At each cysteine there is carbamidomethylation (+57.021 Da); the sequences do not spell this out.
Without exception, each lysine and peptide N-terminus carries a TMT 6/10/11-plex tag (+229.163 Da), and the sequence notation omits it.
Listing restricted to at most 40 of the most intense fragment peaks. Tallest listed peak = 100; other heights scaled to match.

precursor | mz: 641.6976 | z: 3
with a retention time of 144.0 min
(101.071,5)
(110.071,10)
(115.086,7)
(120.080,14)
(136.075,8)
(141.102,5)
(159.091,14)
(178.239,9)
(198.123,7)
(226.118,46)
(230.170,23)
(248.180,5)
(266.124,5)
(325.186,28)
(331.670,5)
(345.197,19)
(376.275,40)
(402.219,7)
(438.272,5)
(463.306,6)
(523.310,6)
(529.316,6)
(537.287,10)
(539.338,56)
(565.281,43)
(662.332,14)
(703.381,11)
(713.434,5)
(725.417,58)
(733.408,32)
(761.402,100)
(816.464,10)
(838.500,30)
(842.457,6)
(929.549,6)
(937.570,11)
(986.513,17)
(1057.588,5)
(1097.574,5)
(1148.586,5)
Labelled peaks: 376.275: y1 +K; 539.338: y2 +Y; 725.417: y3 +W; 838.500: y4 +I; 937.570: y5 +V; 345.197: b1 +N[Deamidated]; 402.219: b2 +G; 565.281: b3 +Y; 662.332: b4 +P; 761.402: b5 +V; 986.513: b7 +PQ; 537.287: a3; 733.408: a5; 198.123: int(PQ-28); 226.118: int(PQ); 325.186: int(VPQ); 438.272: int(PQVI); 101.071: imm. Q; 136.075: imm. Y; 159.091: imm. W; 230.170: cleaved tag
Shortlist:
  N[Deamidated]GYPVPQVIWYK [0.99]
Mods: deamidation on N1
Chemical formula: C88[13C]8H141N17[15N]2O22
Matched intensity: 81%
Bonds covered: 10 of 11
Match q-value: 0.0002
Source protein: Melanoma cell adhesion molecule (MCAM, A0ABI7YS27)
Location: 343-354
Taxon: Felis catus
Neutral mass: 1922.071 Da

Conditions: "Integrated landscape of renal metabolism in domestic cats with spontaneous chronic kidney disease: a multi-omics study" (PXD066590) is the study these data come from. This one is from Felis catus. enzyme=trypsin. Mass spectrometer used: Orbitrap Fusion Lumos.